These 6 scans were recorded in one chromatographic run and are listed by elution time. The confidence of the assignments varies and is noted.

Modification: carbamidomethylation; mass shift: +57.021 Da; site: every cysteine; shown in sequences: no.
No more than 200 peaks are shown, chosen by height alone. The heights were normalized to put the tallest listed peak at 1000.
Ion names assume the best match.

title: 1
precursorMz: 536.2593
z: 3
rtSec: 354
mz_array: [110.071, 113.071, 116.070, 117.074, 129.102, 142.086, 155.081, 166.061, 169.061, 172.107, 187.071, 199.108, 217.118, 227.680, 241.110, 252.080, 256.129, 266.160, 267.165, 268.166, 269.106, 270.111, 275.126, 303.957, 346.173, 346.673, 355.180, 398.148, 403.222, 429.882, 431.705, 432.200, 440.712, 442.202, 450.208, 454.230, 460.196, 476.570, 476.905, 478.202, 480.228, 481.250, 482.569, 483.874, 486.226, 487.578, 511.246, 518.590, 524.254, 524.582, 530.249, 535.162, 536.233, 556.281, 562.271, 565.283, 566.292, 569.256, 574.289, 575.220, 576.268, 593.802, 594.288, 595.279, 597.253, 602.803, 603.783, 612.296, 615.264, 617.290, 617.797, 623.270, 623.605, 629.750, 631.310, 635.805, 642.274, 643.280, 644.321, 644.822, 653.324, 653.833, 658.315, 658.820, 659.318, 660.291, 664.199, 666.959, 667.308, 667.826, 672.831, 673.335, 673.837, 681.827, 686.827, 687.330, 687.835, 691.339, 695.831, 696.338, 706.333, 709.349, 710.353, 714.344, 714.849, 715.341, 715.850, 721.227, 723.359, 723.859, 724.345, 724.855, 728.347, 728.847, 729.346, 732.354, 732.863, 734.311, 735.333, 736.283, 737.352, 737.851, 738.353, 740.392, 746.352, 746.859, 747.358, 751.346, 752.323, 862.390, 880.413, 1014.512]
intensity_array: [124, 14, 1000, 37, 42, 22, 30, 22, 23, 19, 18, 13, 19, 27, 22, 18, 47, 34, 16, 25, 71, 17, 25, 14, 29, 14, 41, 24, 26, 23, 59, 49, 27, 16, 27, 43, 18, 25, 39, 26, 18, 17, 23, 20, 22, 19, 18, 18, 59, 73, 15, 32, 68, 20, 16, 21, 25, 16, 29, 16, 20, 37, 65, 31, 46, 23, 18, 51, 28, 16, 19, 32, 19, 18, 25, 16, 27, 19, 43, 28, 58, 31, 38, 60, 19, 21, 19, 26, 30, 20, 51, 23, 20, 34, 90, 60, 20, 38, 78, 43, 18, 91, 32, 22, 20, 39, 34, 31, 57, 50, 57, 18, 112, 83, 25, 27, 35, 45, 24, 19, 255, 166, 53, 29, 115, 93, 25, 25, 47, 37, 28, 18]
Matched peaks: 116.070 [y1] | 217.118 [y2] | 460.196 [y5] | 565.283 [y11^2] | 187.071 [b2] | 478.202 [b5] | 615.264 [b6] | 752.323 [b7] | 880.413 [b8] | 440.712 [b8^2] | 574.289 [b11^2] | 602.803 [b12^2] | 695.831 [b14^2] | 746.352 [b15^2] | 199.108 [y2-H2O] | 612.296 [y7-H2O] | 709.349 [y8-H2O] | 556.281 [y11-H2O^2] | 653.324 [y13-H2O^2] | 169.061 [b2-H2O] | 597.253 [b6-H2O] | 734.311 [b7-H2O] | 862.390 [b8-H2O] | 431.705 [b8-H2O^2] | 432.200 [b8-NH3^2] | 480.228 [b9-H2O^2] | 593.802 [b12-H2O^2] | 594.288 [b12-NH3^2] | 658.315 [b13-H2O^2] | 658.820 [b13-NH3^2] | 686.827 [b14-H2O^2] | 737.352 [b15-H2O^2] | 256.129 [a3] | 450.208 [a5] | 530.249 [p-H2O^3] | 155.081 [int GP] | 266.160 [int HK] | 268.166 [int PGL] | 275.126 [int HH] | 403.222 [int HHK] | 454.230 [int PGLGE] | 511.246 [int PGLGEG] | 110.071 [imm H] | 117.074 [y1 iso1] | 659.318 [b13-NH3^2 iso1] | 687.330 [b14-H2O^2 iso1] | 687.835 [b14-H2O^2 iso2] | 696.338 [b14^2 iso1] | 710.353 [y8-H2O iso1] | 737.851 [b15-H2O^2 iso1] | 738.353 [b15-H2O^2 iso2] | 746.859 [b15^2 iso1] | 747.358 [b15^2 iso2]
Top candidate: EGPGHHHKPGLGEGTP [99%]
PTMs: none
Matched intensity: 60%

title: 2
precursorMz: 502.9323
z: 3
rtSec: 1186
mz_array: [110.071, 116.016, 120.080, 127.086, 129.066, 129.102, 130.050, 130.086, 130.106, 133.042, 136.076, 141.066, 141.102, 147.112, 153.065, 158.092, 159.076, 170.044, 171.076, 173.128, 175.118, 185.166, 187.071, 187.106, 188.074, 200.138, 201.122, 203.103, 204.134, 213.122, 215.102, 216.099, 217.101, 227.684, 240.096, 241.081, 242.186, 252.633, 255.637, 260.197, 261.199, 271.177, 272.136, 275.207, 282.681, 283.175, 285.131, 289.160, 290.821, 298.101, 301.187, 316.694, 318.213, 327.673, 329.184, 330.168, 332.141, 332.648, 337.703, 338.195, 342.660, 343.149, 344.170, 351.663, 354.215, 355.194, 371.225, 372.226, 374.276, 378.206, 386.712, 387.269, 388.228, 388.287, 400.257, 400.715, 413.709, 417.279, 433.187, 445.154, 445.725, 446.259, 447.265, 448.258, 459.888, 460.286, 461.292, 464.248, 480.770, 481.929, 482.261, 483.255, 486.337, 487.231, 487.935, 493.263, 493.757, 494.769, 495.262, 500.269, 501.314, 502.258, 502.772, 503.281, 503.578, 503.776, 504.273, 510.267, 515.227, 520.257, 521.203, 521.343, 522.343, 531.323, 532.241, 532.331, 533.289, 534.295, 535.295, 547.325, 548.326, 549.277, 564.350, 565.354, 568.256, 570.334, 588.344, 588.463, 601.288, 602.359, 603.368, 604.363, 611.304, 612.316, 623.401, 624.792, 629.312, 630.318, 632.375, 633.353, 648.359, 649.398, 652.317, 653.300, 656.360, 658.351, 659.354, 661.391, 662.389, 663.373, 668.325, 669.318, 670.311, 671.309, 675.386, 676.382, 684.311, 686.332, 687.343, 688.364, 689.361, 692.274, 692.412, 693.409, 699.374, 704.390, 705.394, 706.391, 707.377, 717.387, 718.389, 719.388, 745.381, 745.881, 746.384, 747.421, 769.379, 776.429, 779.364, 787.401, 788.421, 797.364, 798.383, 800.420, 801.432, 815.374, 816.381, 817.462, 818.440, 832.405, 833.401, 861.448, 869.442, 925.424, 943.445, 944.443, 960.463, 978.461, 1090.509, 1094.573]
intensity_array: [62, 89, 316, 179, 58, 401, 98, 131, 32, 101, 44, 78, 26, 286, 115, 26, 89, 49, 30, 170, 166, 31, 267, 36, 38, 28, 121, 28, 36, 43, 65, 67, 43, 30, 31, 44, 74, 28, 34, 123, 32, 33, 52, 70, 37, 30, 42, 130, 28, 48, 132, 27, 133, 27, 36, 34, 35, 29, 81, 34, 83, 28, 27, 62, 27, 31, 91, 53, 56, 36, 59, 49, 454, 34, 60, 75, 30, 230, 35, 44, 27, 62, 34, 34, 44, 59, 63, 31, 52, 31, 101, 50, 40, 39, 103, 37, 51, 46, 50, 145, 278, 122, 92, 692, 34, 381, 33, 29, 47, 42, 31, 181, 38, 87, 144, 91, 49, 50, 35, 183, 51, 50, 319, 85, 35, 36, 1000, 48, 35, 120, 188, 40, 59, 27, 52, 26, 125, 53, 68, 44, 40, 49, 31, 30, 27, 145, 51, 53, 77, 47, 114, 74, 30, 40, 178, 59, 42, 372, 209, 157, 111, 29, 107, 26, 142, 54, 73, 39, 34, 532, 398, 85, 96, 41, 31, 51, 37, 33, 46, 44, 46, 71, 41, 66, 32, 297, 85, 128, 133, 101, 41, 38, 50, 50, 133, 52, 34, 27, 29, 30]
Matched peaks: 147.112 [y1] | 318.213 [y2] | 417.279 [y3] | 564.350 [y4] | 282.681 [y4^2] | 692.412 [y5] | 242.186 [b2] | 371.225 [b3] | 500.269 [b4] | 629.312 [b5] | 686.332 [b6] | 815.374 [b7] | 943.445 [b8] | 1090.509 [b9] | 129.102 [y1-H2O] | 130.086 [y1-NH3] | 301.187 [y2-NH3] | 400.257 [y3-NH3] | 547.325 [y4-NH3] | 675.386 [y5-NH3] | 338.195 [y5-NH3^2] | 861.448 [y7-NH3] | 495.262 [y8-H2O^2] | 624.792 [y10-NH3^2] | 482.261 [b4-H2O] | 611.304 [b5-H2O] | 668.325 [b6-H2O] | 797.364 [b7-H2O] | 925.424 [b8-H2O] | 445.154 [int EEEG] | 120.080 [imm F] | 130.106 [y1-H2O iso1] | 548.326 [y4-NH3 iso1] | 565.354 [y4 iso1] | 630.318 [b5 iso1] | 816.381 [b7 iso1] | 944.443 [b8 iso1]
Top candidate: KLEEEGEQFVK[Carbamyl]K [90%]
PTMs: carbamylation on K11
Matched intensity: 26%

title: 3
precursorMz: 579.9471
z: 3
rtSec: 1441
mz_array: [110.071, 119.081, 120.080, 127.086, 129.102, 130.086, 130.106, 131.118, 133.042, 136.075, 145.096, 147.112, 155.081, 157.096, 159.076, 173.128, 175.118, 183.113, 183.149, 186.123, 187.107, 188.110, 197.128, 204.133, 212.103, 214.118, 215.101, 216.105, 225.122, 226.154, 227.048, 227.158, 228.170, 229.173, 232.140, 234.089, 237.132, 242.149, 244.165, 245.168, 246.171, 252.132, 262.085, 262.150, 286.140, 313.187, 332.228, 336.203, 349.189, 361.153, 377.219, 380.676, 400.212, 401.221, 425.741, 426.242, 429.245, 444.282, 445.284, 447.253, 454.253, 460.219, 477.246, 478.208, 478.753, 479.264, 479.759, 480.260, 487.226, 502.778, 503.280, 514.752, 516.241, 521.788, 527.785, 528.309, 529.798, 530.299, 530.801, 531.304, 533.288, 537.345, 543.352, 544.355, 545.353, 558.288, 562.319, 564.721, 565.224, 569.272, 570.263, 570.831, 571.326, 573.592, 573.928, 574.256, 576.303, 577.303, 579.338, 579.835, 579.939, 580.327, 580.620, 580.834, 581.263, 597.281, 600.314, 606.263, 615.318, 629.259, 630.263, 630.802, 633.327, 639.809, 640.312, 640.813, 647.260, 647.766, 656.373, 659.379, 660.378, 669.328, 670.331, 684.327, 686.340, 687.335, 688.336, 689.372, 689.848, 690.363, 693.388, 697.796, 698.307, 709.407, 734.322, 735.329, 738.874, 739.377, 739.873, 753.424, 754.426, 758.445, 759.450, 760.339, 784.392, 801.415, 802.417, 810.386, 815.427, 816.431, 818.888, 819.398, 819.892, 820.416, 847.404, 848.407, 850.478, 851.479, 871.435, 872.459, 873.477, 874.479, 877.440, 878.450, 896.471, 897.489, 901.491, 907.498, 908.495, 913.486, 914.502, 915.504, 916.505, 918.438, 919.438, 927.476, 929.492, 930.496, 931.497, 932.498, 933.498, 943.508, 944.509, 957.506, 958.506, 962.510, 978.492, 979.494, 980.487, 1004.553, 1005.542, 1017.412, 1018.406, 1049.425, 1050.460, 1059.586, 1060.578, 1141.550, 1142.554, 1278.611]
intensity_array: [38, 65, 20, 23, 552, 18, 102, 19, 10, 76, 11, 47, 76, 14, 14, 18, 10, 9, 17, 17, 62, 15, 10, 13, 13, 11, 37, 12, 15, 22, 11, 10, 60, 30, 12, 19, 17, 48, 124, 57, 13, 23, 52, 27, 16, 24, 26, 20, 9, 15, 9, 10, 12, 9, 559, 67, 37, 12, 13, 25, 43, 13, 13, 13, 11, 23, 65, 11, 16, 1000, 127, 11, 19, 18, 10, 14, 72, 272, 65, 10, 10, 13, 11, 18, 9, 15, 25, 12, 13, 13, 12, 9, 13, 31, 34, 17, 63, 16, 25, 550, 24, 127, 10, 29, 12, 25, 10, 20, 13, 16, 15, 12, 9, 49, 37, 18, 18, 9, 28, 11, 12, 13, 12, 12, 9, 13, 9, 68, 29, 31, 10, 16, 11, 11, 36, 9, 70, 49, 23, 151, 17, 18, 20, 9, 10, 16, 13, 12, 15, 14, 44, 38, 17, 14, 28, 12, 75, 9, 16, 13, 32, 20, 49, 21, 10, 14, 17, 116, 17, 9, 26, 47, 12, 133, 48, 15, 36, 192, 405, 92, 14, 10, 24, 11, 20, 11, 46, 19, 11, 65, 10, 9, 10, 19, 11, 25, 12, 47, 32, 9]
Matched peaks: 147.112 [y1] | 332.228 [y3] | 447.253 [y4] | 576.303 [y5] | 689.372 [y6] | 820.416 [y7] | 877.440 [y8] | 978.492 [y9] | 1141.550 [y10] | 1278.611 [y11] | 639.809 [y11^2] | 738.874 [y13^2] | 818.888 [y14^2] | 262.085 [b2] | 361.153 [b3] | 460.219 [b4] | 597.281 [b5] | 760.339 [b6] | 380.676 [b6^2] | 129.102 [y1-H2O] | 130.086 [y1-NH3] | 429.245 [y4-H2O] | 558.288 [y5-H2O] | 630.802 [y11-H2O^2] | 810.386 [y14-NH3^2] | 234.089 [a2] | 110.071 [imm H] | 133.042 [imm C(cam)] | 136.075 [imm Y] | 130.106 [y1-H2O iso1] | 577.303 [y5 iso1] | 640.312 [y11^2 iso1] | 640.813 [y11^2 iso2] | 739.377 [y13^2 iso1] | 739.873 [y13^2 iso2] | 819.398 [y14^2 iso1] | 819.892 [y14^2 iso2] | 878.450 [y8 iso1] | 979.494 [y9 iso1] | 1142.554 [y10 iso1]
Top candidate: TCVVHYTGMLEDGKK [90%]
PTMs: only the fixed ones
Matched intensity: 21%

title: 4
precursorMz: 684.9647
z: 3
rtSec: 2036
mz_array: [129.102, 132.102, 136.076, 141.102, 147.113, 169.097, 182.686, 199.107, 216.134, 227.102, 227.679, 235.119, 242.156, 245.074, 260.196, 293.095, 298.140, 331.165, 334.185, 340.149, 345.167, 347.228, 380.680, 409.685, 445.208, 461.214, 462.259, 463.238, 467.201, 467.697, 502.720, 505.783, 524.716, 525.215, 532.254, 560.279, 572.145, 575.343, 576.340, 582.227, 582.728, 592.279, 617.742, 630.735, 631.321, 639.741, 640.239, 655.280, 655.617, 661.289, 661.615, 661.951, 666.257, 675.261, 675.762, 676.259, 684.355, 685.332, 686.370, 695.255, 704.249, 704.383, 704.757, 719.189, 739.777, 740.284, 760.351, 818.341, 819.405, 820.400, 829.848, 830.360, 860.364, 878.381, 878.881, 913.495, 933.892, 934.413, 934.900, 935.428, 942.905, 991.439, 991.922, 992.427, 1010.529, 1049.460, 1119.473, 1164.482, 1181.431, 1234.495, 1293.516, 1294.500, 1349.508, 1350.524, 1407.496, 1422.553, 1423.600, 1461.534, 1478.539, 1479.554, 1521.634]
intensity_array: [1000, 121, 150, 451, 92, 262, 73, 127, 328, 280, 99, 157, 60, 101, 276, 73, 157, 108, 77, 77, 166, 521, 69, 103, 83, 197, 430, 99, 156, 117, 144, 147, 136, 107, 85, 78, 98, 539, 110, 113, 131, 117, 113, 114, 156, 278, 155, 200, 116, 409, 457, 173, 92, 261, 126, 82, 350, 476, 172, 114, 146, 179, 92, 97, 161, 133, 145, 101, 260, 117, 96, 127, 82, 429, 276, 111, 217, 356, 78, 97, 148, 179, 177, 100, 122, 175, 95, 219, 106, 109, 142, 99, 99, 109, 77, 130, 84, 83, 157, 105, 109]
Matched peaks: 132.102 [y1] | 260.196 [y2] | 347.228 [y3] | 462.259 [y4] | 575.343 [y5] | 704.383 [y6] | 819.405 [y7] | 1049.460 [y9] | 1164.482 [y10] | 1293.516 [y11] | 1422.553 [y12] | 1521.634 [y13] | 829.848 [y14^2] | 878.381 [y15^2] | 942.905 [y16^2] | 991.439 [y17^2] | 661.289 [y17^3] | 169.097 [b2] | 298.140 [b3] | 532.254 [b5] | 631.321 [b6] | 760.351 [b7] | 380.680 [b7^2] | 445.208 [b8^2] | 502.720 [b9^2] | 1119.473 [b10] | 1234.495 [b11] | 617.742 [b11^2] | 1349.508 [b12] | 675.261 [b12^2] | 1478.539 [b13] | 739.777 [b13^2] | 933.892 [y16-H2O^2] | 666.257 [b12-H2O^2] | 141.102 [a2] | 199.107 [int PE-CO] | 216.134 [int SK] | 227.102 [int PE] | 235.119 [int PH] | 245.074 [int ED] | 334.185 [int PHV] | 461.214 [int PEPH] | 560.279 [int PEPHV] | 675.762 [b12^2 iso1] | 676.259 [b12^2 iso2] | 740.284 [b13^2 iso1] | 878.881 [y15^2 iso1] | 1479.554 [b13 iso1]
Top candidate: APEPHVEEDDDDELDSKL [99%]
PTMs: none
Matched intensity: 53%

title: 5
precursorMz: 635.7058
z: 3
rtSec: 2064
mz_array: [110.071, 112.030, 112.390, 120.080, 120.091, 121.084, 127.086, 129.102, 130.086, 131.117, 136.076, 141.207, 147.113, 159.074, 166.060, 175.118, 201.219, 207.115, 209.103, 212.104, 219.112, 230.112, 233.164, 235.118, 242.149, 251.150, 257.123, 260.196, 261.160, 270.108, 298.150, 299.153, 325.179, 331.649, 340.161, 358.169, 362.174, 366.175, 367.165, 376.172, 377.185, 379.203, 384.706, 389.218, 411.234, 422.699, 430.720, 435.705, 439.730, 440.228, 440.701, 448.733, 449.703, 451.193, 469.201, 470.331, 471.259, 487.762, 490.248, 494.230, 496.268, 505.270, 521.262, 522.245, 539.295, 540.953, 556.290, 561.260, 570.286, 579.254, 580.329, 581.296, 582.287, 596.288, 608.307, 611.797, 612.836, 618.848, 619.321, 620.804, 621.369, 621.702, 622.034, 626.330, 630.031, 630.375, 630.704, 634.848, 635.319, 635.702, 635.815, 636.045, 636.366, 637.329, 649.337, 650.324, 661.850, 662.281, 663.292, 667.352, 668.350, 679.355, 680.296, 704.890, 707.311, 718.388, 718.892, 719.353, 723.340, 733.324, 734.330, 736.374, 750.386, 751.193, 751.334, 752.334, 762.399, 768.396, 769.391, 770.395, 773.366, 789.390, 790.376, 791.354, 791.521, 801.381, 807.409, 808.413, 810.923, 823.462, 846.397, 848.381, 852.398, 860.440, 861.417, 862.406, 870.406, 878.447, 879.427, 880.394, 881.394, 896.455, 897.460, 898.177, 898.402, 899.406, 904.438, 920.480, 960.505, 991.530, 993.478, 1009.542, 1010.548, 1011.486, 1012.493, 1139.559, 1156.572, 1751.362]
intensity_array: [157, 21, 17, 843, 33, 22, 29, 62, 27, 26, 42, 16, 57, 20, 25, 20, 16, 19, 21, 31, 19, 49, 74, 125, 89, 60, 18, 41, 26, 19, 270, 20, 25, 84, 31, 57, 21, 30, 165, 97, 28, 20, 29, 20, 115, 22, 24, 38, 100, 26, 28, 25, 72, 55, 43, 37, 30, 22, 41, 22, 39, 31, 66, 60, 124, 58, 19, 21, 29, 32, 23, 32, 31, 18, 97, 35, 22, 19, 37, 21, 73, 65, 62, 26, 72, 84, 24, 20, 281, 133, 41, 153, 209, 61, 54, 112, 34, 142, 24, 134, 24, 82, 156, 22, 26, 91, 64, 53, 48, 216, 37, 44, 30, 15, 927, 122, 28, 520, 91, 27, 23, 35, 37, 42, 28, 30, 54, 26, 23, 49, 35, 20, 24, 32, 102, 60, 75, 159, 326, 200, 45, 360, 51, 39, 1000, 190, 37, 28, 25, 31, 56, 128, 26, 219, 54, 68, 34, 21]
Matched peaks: 147.113 [y1] | 260.196 [y2] | 470.331 [y4] | 791.521 [y7] | 619.321 [b5] | 626.330 [b10^2] | 661.850 [b11^2] | 718.388 [b12^2] | 823.462 [b14^2] | 129.102 [y1-H2O] | 130.086 [y1-NH3] | 630.031 [p-NH3^3] | 635.702 [p^3] | 110.071 [imm H] | 136.076 [imm Y] | 718.892 [b12^2 iso1]
Top candidate: YTRPTPVQK[Carbamyl]HAIPIIK [35%]; alternatively none of these [65%]

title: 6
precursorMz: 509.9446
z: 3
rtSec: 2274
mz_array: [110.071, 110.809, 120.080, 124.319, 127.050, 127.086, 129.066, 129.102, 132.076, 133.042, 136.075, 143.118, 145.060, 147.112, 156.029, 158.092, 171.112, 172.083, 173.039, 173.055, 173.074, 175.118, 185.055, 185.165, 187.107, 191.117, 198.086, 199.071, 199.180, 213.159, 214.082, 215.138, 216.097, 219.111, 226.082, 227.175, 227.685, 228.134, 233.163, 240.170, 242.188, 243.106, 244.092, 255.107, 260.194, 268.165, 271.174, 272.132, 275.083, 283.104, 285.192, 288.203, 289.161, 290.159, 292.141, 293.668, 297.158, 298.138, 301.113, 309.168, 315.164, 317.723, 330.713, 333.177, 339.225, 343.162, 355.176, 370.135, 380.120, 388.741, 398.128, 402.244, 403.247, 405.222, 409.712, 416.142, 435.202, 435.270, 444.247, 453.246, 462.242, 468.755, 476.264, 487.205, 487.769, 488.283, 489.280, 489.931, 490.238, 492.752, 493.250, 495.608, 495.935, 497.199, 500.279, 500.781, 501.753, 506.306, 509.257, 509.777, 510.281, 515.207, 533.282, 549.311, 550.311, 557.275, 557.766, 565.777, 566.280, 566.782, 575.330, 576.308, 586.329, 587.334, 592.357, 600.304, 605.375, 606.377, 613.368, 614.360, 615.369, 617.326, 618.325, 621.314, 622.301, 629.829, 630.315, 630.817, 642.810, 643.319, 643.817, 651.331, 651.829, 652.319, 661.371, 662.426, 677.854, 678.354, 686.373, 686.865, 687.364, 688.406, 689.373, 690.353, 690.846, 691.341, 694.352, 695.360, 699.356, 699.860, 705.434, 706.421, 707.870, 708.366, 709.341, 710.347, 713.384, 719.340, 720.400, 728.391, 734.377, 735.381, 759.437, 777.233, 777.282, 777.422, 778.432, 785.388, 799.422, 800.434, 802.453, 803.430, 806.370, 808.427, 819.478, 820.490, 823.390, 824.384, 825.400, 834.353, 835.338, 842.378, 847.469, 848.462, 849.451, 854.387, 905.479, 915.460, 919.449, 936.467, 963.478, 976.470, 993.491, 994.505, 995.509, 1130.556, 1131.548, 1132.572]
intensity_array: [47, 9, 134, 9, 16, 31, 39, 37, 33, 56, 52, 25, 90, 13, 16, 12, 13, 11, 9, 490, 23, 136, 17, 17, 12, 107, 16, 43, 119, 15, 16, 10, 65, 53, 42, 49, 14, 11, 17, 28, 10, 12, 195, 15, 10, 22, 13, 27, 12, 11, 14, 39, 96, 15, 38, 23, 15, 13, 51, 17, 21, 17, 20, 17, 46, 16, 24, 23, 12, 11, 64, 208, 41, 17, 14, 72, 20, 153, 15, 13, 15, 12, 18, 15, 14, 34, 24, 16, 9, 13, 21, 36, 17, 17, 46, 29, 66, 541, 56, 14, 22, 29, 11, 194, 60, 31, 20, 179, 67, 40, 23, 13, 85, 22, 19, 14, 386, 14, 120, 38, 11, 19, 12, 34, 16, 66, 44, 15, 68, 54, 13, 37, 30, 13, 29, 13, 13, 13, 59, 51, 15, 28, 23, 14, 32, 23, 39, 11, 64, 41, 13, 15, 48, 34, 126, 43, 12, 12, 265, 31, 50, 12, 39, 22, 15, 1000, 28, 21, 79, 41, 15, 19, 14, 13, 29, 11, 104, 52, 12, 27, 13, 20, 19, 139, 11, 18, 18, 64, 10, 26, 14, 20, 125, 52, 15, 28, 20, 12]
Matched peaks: 175.118 [y1] | 289.161 [y2] | 402.244 [y3] | 549.311 [y4] | 709.341 [y5] | 355.176 [y5^2] | 823.390 [y6] | 936.467 [y7] | 993.491 [y8] | 1130.556 [y9] | 565.777 [y9^2] | 651.331 [y10^2] | 707.870 [y11^2] | 227.175 [b2] | 592.357 [b5] | 705.434 [b6] | 819.478 [b7] | 158.092 [y1-NH3] | 272.132 [y2-NH3] | 806.370 [y6-NH3] | 919.449 [y7-NH3] | 976.470 [y8-NH3] | 642.810 [y10-NH3^2] | 699.356 [y11-NH3^2] | 575.330 [b5-NH3] | 688.406 [b6-NH3] | 802.453 [b7-NH3] | 199.180 [a2] | 110.071 [imm H] | 120.080 [imm F] | 133.042 [imm C(cam)] | 403.247 [y3 iso1] | 550.311 [y4 iso1] | 566.280 [y9^2 iso1] | 566.782 [y9^2 iso2] | 651.829 [y10^2 iso1] | 699.860 [y11-NH3^2 iso1] | 708.366 [y11^2 iso1] | 710.347 [y5 iso1]
Top candidate: ILK[Carbamyl]HGINCFINR [90%]
PTMs: carbamylation on K3
Matched intensity: 26%

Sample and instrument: Sample: Homo sapiens. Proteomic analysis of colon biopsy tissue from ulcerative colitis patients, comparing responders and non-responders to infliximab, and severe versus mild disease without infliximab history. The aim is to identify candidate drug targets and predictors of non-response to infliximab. Sample conditions: material: colon biopsy tissue; clinical group: severe ulcerative colitis; treatment: none (no infliximab history). Proteins were subjected to digestion with trypsin. The fragmentation method was HCD, and the measurements were made on Orbitrap Exploris 480.